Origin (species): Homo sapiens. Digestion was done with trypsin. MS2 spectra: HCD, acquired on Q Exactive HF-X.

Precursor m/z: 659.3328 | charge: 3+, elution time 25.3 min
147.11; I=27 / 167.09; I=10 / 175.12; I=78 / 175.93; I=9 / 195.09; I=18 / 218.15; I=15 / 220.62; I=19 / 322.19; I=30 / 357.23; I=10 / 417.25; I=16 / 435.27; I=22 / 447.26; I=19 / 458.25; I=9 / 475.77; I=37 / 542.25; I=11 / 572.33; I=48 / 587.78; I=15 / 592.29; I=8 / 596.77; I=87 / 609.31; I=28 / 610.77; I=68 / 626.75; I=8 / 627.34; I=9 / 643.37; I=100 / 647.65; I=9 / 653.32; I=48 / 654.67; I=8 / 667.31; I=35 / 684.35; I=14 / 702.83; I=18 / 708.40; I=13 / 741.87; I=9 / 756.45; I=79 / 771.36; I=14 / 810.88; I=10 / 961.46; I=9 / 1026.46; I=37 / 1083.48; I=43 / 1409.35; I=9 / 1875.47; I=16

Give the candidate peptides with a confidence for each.
VTRHDGASSDGHLAHIFR
Confidence: 99%

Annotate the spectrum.
175.12: y1
322.19: y2
435.27: y3
572.33: y4
643.37: y5
756.45: y6
447.26: y7^2
475.77: y8^2
684.35: y13^2
741.87: y14^2
357.23: b3
609.31: b5
1026.46: b10
1083.48: b11
542.25: b11^2
610.77: b12^2
667.31: b13^2
702.83: b14^2
771.36: b15^2
592.29: b5-NH3
653.32: parent-H2O^3
167.09: internal GH-CO
195.09: internal GH

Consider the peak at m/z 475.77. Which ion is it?
The peak at m/z 475.77 is the ion y8^2, which here means the last 8 residues (GHLAHIFR), charge 2+.